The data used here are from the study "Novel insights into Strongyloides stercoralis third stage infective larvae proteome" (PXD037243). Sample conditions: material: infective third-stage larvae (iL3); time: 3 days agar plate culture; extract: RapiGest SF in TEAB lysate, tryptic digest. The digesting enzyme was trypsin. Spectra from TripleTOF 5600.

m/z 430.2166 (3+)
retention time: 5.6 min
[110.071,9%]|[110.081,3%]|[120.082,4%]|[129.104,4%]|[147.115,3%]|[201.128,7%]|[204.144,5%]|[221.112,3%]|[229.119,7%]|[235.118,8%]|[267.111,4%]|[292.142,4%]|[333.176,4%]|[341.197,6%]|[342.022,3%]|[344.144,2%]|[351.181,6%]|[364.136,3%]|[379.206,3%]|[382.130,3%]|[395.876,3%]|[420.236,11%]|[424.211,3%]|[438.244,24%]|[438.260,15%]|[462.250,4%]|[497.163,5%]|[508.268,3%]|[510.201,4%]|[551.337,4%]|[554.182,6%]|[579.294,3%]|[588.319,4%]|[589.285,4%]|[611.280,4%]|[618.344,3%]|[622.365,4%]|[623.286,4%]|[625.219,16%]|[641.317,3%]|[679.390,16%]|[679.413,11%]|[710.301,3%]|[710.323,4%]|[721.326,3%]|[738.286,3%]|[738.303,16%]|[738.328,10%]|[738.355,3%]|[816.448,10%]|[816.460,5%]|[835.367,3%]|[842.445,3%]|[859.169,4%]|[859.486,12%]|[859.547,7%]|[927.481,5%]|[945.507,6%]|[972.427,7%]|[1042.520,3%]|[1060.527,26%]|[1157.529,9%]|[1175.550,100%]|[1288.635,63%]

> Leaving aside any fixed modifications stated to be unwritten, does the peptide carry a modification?
None.

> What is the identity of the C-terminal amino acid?
Lysine [K].

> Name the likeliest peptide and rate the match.
LDDEHGAIPHGK - 99%

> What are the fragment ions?
110.07 = H immonium, 129.10 = y(1)-H2O, 147.12 = y(1), 229.12 = b(2), 235.12 = internal PH, 267.11 = internal EH, 292.14 = internal PHG, 341.20 = y(3), 344.14 = b(3), 420.24 = y(4)-H2O, 424.21 = precursor-H2O+++, 438.24 = y(4), 497.16 = internal DDEH, 551.34 = y(5), 622.37 = y(6), 679.39 = y(7), 738.30 = b(7), 816.45 = y(8), 927.48 = y(9)-H2O, 945.51 = y(9), 1042.52 = y(10)-H2O, 1060.53 = y(10), 1157.53 = y(11)-H2O, 1175.55 = y(11), 1288.64 = precursor

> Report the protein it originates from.
GLOBIN domain-containing protein (A0A0K0ECW9), residues 19 to 30.

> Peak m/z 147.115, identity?
The ion y(1) gives the peak at m/z 147.115; it corresponds to the last residue (K), charge 1+.